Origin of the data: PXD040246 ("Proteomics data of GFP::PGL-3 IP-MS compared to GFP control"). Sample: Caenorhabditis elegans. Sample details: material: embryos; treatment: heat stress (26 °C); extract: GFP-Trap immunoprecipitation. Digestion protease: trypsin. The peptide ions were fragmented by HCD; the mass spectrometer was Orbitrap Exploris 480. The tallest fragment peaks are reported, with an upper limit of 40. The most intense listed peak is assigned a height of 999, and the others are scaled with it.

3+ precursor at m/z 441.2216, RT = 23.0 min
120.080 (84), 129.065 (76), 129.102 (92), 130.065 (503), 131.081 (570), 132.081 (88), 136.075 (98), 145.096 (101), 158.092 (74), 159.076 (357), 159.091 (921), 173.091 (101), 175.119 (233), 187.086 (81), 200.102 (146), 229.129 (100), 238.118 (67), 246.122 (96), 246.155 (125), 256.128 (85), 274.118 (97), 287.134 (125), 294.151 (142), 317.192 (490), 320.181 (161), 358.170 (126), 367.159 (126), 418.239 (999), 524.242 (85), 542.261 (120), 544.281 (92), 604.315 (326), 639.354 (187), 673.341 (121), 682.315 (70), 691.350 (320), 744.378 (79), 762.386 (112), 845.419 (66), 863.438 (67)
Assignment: SAQATTASWTAAR
Probability: 99%
Modified residues: none; Precursor mass error: +0.6 ppm; Explained intensity: 75%; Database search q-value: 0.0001; Protein: FACT complex subunit spt-16 (spt-16, Q9N5R9); Location: 184-196; Measured neutral mass: 1320.643 Da; Order taken from the database: S1-A2
What each peak is:
y1	175.119
y2	246.155
y3	317.192
y4	418.239
y5	604.315
y6	691.350
y7	762.386
y8	863.438
b2	159.076
b3	287.134
b4	358.170
y1-17	158.092
y2-17	229.129
y5-17^2	294.151
y6-18	673.341
y7-18	744.378
y8-18	845.419
a2	131.081
internal AT-28	145.096
internal AT	173.091
internal AQ	200.102
internal SW-28	246.122
internal SW	274.118
imm W	159.091